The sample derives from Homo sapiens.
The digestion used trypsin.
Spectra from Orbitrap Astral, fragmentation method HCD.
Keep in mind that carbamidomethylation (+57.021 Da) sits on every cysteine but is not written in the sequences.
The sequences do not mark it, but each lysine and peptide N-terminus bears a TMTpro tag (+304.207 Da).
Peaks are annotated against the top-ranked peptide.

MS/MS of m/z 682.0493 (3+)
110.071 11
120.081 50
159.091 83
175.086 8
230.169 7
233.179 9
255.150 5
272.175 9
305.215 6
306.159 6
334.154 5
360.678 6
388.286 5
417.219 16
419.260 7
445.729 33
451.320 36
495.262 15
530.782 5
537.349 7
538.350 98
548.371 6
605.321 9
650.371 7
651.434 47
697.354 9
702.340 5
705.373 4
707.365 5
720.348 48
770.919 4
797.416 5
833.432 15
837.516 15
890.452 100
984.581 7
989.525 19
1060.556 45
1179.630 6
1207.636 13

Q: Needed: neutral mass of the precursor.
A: The expression (m/z − 1.00728) × 3 evaluates to 2043.126 Da.

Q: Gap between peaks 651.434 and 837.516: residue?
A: That is a gap of 186.082, so it matches tryptophan (W) (residue mass 186.079).

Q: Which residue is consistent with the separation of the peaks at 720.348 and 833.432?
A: The interval measures 113.084 and matches leucine or isoleucine (L/I), residue mass 113.084.

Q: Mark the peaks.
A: immonium F at 120.081, immonium W at 159.091, tag ion at 305.215, internal-FW-CO at 306.159, internal-FW at 334.154, b1 at 419.260, y1 at 451.320, y2 at 538.350, b3 at 605.321, y3 at 651.434, b4-H2O at 702.340, b4 at 720.348, b5 at 833.432, y4 at 837.516, b6 at 890.452, y5 at 984.581, b7 at 989.525, b8 at 1060.556, a9 at 1179.630, b9 at 1207.636

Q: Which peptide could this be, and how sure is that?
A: NGEDLGVAFWISK
Match confidence: 99%
Could also be: none